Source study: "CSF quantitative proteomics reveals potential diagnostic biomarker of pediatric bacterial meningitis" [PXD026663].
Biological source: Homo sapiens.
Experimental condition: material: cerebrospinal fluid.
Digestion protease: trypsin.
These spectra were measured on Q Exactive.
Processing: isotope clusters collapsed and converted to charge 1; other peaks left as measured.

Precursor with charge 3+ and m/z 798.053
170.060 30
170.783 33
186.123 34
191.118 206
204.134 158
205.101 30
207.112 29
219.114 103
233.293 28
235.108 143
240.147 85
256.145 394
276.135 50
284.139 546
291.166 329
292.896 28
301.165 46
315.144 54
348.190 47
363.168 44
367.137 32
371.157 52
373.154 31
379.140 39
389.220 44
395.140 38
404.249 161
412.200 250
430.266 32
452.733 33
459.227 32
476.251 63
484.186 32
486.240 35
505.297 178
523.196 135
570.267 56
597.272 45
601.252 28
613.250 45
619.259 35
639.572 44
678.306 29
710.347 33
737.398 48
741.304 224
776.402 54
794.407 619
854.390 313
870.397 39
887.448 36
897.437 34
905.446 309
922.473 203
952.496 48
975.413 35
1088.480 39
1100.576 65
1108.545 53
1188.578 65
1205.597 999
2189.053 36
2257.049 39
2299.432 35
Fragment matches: no ion series assigned
Peptide matches: not identified
Precursor neutral mass: 2391.137 Da